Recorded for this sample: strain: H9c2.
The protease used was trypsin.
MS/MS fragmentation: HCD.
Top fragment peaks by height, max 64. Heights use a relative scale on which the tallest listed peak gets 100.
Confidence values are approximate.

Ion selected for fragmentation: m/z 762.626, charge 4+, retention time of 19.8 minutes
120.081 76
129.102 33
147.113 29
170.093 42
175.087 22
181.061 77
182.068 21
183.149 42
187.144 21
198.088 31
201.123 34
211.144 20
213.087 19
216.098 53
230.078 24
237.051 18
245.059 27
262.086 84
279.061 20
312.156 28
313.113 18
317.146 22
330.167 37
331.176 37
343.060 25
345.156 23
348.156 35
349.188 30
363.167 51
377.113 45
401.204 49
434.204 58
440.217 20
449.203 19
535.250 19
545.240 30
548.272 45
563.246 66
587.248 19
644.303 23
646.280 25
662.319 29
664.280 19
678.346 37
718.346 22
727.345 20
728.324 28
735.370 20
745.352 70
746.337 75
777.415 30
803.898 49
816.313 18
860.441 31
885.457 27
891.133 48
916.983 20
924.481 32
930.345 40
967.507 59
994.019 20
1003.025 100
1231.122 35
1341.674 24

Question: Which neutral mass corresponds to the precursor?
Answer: First m/z − 1.00728, then × 4: 3046.475 Da.

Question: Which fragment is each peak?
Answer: 147.113 -> y1 +K | 349.188 -> y2 +W(ox) | 678.346 -> y5 +SEL | 777.415 -> y6 +V | 924.481 -> y7 +F | 1341.674 -> y11 | 735.370 -> y12(2+) +Q | 803.898 -> y13(2+) +H | 860.441 -> y14(2+) +L | 916.983 -> y15(2+) +L | 967.507 -> y16(2+) +T | 1003.025 -> y17(2+) +A | 1231.122 -> y21(2+) | 891.133 -> y23(3+) +PL | 262.086 -> b2 +NM(ox) | 377.113 -> b3 +D | 587.248 -> b5 +PL | 816.313 -> b7 +ND | 129.102 -> y1-H2O | 331.176 -> y2-H2O | 994.019 -> y17-H2O(2+) | 198.088 -> b2-CH4SO | 245.059 -> b2-NH3 | 313.113 -> b3-CH4SO | 312.156 -> SEL-H2O internal | 330.167 -> SEL internal | 440.217 -> DPLN internal | 120.081 -> immonium F

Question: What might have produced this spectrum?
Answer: NM(ox)DPLNDNIATLLHQSSDKFVSELW(ox)K
Match confidence: good